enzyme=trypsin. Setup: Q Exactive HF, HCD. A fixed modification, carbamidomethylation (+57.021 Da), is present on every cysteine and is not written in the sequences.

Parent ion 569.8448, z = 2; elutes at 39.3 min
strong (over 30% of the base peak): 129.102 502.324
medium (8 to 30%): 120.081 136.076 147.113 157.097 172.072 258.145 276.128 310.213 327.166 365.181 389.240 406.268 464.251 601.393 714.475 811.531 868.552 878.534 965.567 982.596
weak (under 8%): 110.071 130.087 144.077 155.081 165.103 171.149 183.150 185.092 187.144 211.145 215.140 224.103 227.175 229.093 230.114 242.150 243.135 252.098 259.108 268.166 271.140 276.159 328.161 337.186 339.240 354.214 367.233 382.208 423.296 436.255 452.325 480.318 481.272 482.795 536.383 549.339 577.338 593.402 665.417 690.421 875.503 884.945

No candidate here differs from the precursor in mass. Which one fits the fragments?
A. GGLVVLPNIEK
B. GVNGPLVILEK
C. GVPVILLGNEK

B fits best.

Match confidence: 0.99
Ions assigned:
a2 129.10
y1-NH3 130.09
internal NG-CO 144.08
y1 147.11
internal GP 155.08
b2 157.10
internal NG 172.07
internal PL-CO 183.15
internal PL 211.15
internal LE-CO 215.14
internal IL 227.18
internal LE 243.14
y2-H2O 258.15
internal GPL 268.17
b3 271.14
y2 276.16
internal PLV 310.21
b4 328.16
internal GPLV 367.23
internal NGPL 382.21
y3 389.24
y7(2+) 406.27
internal PLVI 423.30
y9-H2O(2+) 482.80
y4 502.32
internal PLVIL 536.38
y5 601.39
y6 714.48
y7 811.53
y8 868.55
y9-NH3 965.57
y9 982.60